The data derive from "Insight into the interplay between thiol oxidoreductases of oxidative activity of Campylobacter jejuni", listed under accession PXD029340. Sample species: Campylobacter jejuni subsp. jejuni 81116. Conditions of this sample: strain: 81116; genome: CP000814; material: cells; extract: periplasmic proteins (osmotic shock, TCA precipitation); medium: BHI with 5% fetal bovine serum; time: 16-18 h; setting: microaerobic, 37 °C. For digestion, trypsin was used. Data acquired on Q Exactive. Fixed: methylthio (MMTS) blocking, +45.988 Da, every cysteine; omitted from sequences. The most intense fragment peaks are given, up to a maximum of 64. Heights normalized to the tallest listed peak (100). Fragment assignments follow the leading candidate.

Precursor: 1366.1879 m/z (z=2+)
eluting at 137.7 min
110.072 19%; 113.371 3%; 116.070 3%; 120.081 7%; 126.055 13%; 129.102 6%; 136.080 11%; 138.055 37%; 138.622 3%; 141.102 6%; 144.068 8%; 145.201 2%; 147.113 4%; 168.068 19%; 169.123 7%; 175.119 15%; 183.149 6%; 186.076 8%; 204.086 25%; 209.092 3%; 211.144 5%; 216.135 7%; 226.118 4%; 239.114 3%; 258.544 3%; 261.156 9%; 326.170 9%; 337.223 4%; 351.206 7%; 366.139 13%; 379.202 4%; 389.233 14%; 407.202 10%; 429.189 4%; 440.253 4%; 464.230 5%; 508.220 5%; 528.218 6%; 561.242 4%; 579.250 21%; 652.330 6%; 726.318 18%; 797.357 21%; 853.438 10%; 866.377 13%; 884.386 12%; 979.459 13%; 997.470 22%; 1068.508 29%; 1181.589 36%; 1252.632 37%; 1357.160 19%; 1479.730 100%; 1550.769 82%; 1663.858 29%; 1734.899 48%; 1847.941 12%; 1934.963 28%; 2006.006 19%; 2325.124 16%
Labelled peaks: 1479.730 = y13; 1550.769 = y14; 1734.899 = y16; 1252.632 = b13; 1181.589 = b12; 1663.858 = y15; 1068.508 = b11; 997.470 = b10; 579.250 = b6; 797.357 = b8; 1357.160 = parent-H2O++; 110.072 = immonium H; 726.318 = b7; 175.119 = y1; 979.459 = b10-H2O; 866.377 = b9-H2O; 884.386 = b9; 407.202 = b4; 853.438 = y7; 120.081 = immonium F; 141.102 = a2; 464.230 = b5; 561.242 = b6-H2O; 239.114 = int TH
Rank 1: APTHGDFASIAIAPASLEEAYTETIR (confidence 90%)
Modified residues: none; Error: +4.1 ppm; Share of listed intensity explained: 63%; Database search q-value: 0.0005; Precursor neutral mass: 2730.361 Da; Residues whose order the peaks leave open: A1-H4, P14-E19, A20-I25